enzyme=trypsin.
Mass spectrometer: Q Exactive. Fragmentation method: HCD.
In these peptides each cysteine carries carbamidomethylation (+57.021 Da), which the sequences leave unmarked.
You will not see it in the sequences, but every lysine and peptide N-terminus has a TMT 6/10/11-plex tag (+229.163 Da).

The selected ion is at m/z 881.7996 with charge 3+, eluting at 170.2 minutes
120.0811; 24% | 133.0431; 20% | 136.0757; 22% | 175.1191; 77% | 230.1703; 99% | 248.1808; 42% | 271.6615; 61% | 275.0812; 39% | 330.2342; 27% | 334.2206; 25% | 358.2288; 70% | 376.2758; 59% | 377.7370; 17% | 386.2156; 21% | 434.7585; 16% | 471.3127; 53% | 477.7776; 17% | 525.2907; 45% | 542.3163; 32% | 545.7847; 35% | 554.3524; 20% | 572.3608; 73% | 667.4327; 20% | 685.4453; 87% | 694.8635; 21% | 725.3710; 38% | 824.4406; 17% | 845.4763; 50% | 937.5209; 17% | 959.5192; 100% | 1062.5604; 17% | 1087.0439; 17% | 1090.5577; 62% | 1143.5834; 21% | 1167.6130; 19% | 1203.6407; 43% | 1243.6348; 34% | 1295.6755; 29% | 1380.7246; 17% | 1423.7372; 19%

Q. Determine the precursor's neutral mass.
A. Mass (neutral) 2642.377 Da, computed as (m/z − 1.00728) × 3.

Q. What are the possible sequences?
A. QLTICNMLQGATELVAEPNRR
Reliability: 99%

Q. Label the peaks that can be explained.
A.
| m/z | ion |
|---|---|
| 175.1191 | y1+ |
| 542.3163 | y4+ |
| 271.6615 | y4++ |
| 477.7776 | y8++ |
| 1087.0439 | y19++ |
| 1143.5834 | y20++ |
| 358.2288 | b1+ |
| 471.3127 | b2+ |
| 572.3608 | b3+ |
| 685.4453 | b4+ |
| 845.4763 | b5+ |
| 959.5192 | b6+ |
| 1090.5577 | b7+ |
| 1203.6407 | b8+ |
| 525.2907 | y4-NH3+ |
| 725.3710 | y6-NH3+ |
| 824.4406 | y7-NH3+ |
| 937.5209 | y8-NH3+ |
| 1167.6130 | y10-NH3+ |
| 1295.6755 | y12-NH3+ |
| 1423.7372 | y13-NH3+ |
| 554.3524 | b3-H2O+ |
| 667.4327 | b4-H2O+ |
| 330.2342 | a1+ |
| 1062.5604 | a7+ |
| 275.0812 | internal CN |
| 133.0431 | imm(C(cam)) |
| 230.1703 | whole tag |